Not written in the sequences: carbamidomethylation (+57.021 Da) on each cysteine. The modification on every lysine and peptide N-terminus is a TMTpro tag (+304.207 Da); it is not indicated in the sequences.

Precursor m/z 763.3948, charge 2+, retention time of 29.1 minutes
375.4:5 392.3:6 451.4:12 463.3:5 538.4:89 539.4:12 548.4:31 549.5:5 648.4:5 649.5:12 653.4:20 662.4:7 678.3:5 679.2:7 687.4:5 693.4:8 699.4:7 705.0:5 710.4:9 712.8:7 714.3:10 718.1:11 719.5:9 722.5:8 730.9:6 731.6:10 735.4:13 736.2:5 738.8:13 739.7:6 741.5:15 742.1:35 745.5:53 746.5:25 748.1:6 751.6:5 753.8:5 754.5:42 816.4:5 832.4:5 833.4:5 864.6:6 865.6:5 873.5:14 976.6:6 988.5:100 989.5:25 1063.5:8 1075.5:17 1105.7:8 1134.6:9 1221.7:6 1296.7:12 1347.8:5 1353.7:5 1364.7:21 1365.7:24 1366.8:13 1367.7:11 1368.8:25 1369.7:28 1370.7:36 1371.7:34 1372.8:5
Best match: SASCYN[+0.9840]SK (prob. 99%)
Monoisotopic mass: 1524.7739 Da
Precursor mass error: +0.7 ppm
Explained intensity: 39%
Backbone bonds with an ion: 7 of 7
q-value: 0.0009
Protein: Trimethyllysine dioxygenase, mitochondrial (TMLHE, Q9NVH6)
Observed mass: 1524.775 Da
Interpreted peaks:
* 451.4 = y1
* 538.4 = y2
* 653.4 = y3
* 816.4 = y4
* 976.6 = y5
* 1063.5 = y6
* 1134.6 = y7
* 392.3 = b1
* 463.3 = b2
* 710.4 = b4
* 873.5 = b5
* 988.5 = b6
* 1075.5 = b7
* 754.5 = precursor-H2O²⁺
* 539.4 = y2 M+1
* 989.5 = b6 M+1

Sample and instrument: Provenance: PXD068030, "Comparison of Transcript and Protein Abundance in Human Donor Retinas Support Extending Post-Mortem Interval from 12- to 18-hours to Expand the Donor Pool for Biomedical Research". Derived from Homo sapiens. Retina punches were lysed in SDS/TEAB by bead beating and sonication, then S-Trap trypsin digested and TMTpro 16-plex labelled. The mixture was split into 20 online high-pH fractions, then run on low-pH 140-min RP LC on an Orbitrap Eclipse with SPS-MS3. Experimental condition: material: retina (macular punch inferior to fovea); mixed in multiplex: post-mortem interval 12 h and 18 h, 7 donors; fraction: high pH fraction 22% acetonitrile. For digestion, trypsin was used. The mass spectrometer used was Orbitrap Eclipse, with CID as the fragmentation method. MS2 resolution: low (0.5 m/z tolerance).